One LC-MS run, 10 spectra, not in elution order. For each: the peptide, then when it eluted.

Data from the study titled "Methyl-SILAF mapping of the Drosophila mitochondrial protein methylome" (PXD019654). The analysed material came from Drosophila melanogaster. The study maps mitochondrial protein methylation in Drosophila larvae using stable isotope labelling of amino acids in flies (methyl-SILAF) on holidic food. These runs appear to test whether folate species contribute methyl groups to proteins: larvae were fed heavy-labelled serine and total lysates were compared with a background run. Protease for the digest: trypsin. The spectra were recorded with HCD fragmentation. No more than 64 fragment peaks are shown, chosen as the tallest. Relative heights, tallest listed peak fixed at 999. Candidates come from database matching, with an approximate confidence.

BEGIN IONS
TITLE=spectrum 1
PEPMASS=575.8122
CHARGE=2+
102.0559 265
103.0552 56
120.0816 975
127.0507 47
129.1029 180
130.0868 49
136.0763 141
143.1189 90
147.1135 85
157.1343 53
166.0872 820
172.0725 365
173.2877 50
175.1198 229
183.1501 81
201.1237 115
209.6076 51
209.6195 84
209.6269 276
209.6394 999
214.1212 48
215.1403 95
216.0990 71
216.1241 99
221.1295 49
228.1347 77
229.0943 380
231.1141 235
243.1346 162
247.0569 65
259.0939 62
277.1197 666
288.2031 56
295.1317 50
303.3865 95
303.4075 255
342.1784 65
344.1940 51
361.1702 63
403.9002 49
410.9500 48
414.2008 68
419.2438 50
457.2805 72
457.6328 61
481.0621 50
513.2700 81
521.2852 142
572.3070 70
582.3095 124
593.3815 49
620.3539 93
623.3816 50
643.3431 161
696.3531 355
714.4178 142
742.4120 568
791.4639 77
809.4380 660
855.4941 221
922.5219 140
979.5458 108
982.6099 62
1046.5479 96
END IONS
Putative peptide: NGGILNYMIR - 0.90
Annotation:
175.1198 → y1
288.2031 → y2
419.2438 → y3
582.3095 → y4
696.3531 → y5
809.4380 → y6
922.5219 → y7
979.5458 → y8
172.0725 → b2
229.0943 → b3
342.1784 → b4
228.1347 → GGI internal
136.0763 → Imm-Y
Recorded at 117.1 min

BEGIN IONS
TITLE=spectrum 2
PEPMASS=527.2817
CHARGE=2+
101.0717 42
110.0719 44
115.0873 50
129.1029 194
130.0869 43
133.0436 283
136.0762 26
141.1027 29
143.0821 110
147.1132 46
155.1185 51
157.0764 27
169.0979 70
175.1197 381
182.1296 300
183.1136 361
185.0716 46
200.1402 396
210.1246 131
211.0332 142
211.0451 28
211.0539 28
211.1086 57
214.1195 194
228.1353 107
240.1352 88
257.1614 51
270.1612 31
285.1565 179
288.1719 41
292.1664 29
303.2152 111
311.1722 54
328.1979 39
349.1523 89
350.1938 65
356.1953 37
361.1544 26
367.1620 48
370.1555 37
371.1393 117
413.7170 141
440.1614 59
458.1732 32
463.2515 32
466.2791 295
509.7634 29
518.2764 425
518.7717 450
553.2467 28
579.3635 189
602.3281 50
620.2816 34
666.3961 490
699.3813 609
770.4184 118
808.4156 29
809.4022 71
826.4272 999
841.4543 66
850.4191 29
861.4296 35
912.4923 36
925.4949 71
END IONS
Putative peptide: QVC[Carbamidomethyl]SLYKR - 0.99
Annotation:
175.1197 → y1
303.2152 → y2
466.2791 → y3
579.3635 → y4
666.3961 → y5
826.4272 → y6
413.7170 → y6^2
925.4949 → y7
463.2515 → y7^2
228.1353 → b2
808.4156 → y6-18
809.4022 → y6-17
210.1246 → b2-18
211.1086 → b2-17
370.1555 → b3-18
371.1393 → b3-17
458.1732 → b4-17
861.4296 → b7-18
101.0717 → a1
200.1402 → a2
518.2764 → precursor-18^2
518.7717 → precursor-17^2
292.1664 → YK internal
361.1544 → C[Carbamidomethyl]SL internal
133.0436 → Imm-C(cam)
136.0762 → Imm-Y
Recorded at 52.5 min

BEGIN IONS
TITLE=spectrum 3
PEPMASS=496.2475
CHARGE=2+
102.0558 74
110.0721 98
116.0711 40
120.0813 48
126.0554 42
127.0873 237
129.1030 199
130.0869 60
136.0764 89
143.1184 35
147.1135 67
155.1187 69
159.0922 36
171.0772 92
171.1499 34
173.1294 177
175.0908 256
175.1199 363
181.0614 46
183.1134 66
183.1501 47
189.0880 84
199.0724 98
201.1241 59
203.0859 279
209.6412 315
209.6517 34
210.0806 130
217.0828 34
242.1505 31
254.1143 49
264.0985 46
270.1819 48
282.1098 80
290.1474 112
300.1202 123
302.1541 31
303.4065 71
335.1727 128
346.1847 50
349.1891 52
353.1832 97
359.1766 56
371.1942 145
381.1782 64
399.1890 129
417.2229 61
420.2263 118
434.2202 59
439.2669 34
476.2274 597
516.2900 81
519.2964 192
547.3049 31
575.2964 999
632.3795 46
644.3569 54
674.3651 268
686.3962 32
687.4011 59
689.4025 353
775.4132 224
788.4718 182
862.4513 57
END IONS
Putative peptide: ESTVVWDR - 0.99
Annotation:
175.1199 → y1
290.1474 → y2
476.2274 → y3
575.2964 → y4
674.3651 → y5
775.4132 → y6
862.4513 → y7
217.0828 → b2
199.0724 → b2-18
300.1202 → b3-18
399.1890 → b4-18
102.0558 → a1
189.0880 → a2
173.1294 → TV-28 internal
183.1134 → TV-18 internal
201.1241 → TV internal
159.0922 → Imm-W
Recorded at 73.8 min

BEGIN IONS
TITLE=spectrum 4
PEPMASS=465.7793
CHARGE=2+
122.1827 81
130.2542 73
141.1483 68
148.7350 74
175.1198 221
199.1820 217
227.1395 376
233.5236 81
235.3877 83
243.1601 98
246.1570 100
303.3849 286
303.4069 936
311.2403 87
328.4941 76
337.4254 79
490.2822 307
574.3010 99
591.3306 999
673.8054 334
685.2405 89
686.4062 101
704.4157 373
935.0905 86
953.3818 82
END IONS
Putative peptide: [Acetyl]-ALLTMIAR - 0.99
Annotation:
175.1198 → y1
246.1570 → y2
490.2822 → y4
591.3306 → y5
704.4157 → y6
227.1395 → b2
574.3010 → y5-17
686.4062 → y6-18
Recorded at 140.3 min

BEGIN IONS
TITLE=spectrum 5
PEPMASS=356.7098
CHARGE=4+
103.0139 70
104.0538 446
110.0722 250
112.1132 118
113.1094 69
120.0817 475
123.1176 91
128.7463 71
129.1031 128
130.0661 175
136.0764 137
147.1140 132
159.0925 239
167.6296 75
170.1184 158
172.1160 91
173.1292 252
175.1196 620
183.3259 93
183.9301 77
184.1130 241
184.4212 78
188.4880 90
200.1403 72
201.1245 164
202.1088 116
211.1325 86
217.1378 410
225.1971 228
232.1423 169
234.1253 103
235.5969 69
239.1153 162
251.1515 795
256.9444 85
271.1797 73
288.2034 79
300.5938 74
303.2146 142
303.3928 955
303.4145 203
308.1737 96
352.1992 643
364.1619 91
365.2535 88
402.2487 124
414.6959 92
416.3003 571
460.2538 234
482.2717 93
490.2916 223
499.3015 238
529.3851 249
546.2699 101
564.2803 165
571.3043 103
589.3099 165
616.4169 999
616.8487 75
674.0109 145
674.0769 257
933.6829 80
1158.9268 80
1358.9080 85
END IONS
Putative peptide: LHTPDMISLLKR - 0.99
Annotation:
175.1196 → y1
303.2146 → y2
416.3003 → y3
529.3851 → y4
616.4169 → y5
365.2535 → y6^2
251.1515 → b2
352.1992 → b3
564.2803 → b5
200.1403 → y3-17^2
546.2699 → b5-18
104.0538 → Imm-M
110.0722 → Imm-H
Recorded at 105.8 min

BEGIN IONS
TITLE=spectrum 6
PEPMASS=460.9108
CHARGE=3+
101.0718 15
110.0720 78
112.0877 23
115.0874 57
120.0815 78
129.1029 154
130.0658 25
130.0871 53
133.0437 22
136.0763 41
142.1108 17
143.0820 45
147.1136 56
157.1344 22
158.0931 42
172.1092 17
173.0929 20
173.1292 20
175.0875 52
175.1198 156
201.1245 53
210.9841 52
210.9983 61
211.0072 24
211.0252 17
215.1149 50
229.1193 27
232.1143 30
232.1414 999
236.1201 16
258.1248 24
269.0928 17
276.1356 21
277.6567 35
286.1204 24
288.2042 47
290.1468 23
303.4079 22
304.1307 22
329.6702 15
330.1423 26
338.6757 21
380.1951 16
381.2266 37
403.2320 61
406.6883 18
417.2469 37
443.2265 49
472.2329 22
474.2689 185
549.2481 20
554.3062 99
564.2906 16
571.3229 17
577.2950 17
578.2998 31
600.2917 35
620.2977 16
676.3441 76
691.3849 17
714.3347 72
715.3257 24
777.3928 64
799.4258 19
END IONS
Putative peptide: RWEQNIHELR - 0.99
Annotation:
175.1198 → y1
288.2042 → y2
417.2469 → y3
554.3062 → y4
277.6567 → y4^2
472.2329 → b3
600.2917 → b4
714.3347 → b5
158.0931 → y1-17
101.0718 → Imm-Q
110.0720 → Imm-H
112.0877 → Imm-R-17
Recorded at 68.5 min

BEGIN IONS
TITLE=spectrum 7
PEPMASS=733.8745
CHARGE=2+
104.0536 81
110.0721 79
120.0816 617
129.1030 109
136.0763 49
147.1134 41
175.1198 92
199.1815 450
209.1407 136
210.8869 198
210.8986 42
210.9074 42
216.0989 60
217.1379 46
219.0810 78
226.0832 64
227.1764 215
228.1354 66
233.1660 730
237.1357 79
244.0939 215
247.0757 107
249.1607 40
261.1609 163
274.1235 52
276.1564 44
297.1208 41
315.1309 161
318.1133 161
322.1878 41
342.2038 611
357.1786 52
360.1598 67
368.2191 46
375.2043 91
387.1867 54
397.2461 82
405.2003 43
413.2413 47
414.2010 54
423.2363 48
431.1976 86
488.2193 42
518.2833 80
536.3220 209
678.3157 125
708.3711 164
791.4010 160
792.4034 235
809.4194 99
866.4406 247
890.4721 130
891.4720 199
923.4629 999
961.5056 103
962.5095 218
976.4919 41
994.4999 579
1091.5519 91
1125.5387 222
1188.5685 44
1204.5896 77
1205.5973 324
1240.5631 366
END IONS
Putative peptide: LLDMAGGTGDITFR - 0.99
Annotation:
175.1198 → y1
322.1878 → y2
423.2363 → y3
536.3220 → y4
708.3711 → y6
809.4194 → y7
866.4406 → y8
923.4629 → y9
994.4999 → y10
1125.5387 → y11
1240.5631 → y12
227.1764 → b2
342.2038 → b3
791.4010 → y7-18
976.4919 → y10-18
199.1815 → a2
216.0989 → GGT internal
219.0810 → DM-28 internal
247.0757 → DM internal
318.1133 → DMA internal
360.1598 → LDM internal
387.1867 → TGDI internal
431.1976 → LDMA internal
104.0536 → Imm-M
120.0816 → Imm-F
Recorded at 112.7 min

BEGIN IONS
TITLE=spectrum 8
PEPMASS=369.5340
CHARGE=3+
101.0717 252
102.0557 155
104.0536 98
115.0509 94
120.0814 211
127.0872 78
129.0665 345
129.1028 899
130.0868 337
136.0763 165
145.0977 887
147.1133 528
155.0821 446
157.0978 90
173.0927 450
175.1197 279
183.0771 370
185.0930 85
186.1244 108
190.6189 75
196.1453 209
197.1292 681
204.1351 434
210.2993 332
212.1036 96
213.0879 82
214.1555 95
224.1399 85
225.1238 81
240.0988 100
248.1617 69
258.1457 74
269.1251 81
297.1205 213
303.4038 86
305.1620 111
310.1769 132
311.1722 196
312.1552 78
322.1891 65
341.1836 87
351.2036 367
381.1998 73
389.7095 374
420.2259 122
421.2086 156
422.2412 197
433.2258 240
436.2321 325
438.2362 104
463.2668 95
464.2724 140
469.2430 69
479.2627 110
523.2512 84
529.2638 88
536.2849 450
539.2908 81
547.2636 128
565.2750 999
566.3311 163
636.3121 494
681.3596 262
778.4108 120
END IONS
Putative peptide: QISPDKQYK - 0.99
Annotation:
147.1133 → y1
310.1769 → y2
438.2362 → y3
566.3311 → y4
681.3596 → y5
341.1836 → y5^2
778.4108 → y6
389.7095 → y6^2
433.2258 → y7^2
129.1028 → y1-18
130.0868 → y1-17
420.2259 → y3-18
421.2086 → y3-17
381.1998 → y6-17^2
224.1399 → b2-18
225.1238 → b2-17
311.1722 → b3-18
312.1552 → b3-17
523.2512 → b5-18
101.0717 → a1
214.1555 → a2
469.2430 → PDKQ internal
136.0763 → Imm-Y
Probably co-isolated: EAGGAFGK, charge 2, m/z 368.69; its peaks: y2 204.1351, y3 351.2036, y4 422.2412, y5 479.2627, y6 536.2849
Recorded at 43.5 min

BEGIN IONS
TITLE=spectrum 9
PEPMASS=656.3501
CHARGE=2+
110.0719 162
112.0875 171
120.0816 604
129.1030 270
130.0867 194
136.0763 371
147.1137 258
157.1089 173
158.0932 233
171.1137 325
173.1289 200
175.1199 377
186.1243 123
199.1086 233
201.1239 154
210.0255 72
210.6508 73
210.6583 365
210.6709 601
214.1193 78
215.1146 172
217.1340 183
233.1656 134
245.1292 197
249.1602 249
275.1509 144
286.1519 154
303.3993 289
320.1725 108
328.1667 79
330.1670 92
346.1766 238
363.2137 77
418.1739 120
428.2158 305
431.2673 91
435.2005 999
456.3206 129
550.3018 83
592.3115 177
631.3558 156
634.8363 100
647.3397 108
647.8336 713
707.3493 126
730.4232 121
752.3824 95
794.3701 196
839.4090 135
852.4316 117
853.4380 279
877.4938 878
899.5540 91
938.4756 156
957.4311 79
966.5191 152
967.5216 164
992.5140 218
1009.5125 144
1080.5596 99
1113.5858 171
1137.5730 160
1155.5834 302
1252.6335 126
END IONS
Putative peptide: RYDFVGTVAAGR - 0.99
Annotation:
175.1199 → y1
631.3558 → y7
730.4232 → y8
877.4938 → y9
992.5140 → y10
1155.5834 → y11
320.1725 → b2
435.2005 → b3
839.4090 → b7
938.4756 → b8
1009.5125 → b9
1080.5596 → b10
1137.5730 → b11
157.1089 → y1-18
158.0932 → y1-17
215.1146 → y2-17
286.1519 → y3-17
418.1739 → b3-17
647.3397 → precursor-18^2
647.8336 → precursor-17^2
171.1137 → VA internal
173.1289 → TV-28 internal
201.1239 → TV internal
112.0875 → Imm-R-17
120.0816 → Imm-F
136.0763 → Imm-Y
Recorded at 82.3 min

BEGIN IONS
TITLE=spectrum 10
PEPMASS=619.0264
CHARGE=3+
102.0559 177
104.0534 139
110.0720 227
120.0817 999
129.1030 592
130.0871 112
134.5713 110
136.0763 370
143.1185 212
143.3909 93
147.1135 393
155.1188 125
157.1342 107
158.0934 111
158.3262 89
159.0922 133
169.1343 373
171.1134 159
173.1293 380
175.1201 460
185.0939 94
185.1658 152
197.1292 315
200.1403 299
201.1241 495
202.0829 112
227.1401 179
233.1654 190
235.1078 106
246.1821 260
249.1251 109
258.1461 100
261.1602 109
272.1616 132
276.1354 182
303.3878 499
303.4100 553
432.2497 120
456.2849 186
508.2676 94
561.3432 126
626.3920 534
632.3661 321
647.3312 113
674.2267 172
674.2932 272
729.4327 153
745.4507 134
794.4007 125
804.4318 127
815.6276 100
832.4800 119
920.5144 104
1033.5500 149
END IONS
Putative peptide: AVKLDVPVNSSLSLADVK - 0.99
Annotation:
147.1135 → y1
246.1821 → y2
432.2497 → y4
632.3661 → y6
745.4507 → y7
832.4800 → y8
1033.5500 → y10
171.1134 → b2
626.3920 → b6
129.1030 → y1-18
130.0871 → y1-17
143.1185 → a2
272.1616 → SLA internal
456.2849 → VKLD internal
Recorded at 112.0 min